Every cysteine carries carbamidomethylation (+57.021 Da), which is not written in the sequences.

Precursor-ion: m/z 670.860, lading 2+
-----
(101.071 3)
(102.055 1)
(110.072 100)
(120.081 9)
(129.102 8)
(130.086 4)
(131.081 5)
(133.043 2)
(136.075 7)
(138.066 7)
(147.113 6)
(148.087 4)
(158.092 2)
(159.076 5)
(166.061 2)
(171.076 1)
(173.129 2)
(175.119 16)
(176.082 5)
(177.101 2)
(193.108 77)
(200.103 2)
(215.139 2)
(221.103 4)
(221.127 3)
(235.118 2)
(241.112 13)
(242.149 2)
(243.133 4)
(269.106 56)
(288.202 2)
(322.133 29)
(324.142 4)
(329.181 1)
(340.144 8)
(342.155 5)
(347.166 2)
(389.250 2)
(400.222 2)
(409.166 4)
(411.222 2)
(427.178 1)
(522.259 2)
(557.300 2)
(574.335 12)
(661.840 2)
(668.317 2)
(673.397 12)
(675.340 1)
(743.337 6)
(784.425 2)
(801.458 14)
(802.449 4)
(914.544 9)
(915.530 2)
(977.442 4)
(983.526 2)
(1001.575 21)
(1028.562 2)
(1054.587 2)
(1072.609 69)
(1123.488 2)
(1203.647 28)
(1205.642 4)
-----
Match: HMASLQVGQTIR (almost certain)
Modified residues: none
Theoretical neutral mass: 1339.7031 Da
Explained intensity: 69%
Backbone bonds with an ion: 10 of 11
Species: Neurospora crassa
Observed mass: 1339.705 Da
Stretches of unproven order: G8-Q9
Ion assignments:
y1+ 175.119
y2+ 288.202
y3+ 389.250
y5+ 574.335
y6+ 673.397
y7+ 801.458
y8+ 914.544
y9+ 1001.575
y10+ 1072.609
y11+ 1203.647
b2+ 269.106
b3+ 340.144
b4+ 427.178
b6+ 668.317
y1-NH3+ 158.092
y5-NH3+ 557.300
y7-NH3+ 784.425
y10-H2O+ 1054.587
b3-H2O+ 322.133
b4-H2O+ 409.166
a2+ 241.112
int AS-CO 131.081
int AS 159.076
int TI 215.139
int LQ 242.149
int SLQ 329.181
int ASLQ 400.222
Imm-Q 101.071
Imm-H 110.072

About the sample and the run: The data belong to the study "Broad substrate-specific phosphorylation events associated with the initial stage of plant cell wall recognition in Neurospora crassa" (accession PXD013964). The sample was obtained from Neurospora crassa. Recorded for this sample: strain: FGSC 2489; genotype: wild type; medium: Vogel's salts, pre-grown on 2% sucrose; treatment: glucomannodextrins; dose: 2 mM; time: 2 minute. Digestion: trypsin. What were the spectra measured on? Q Exactive.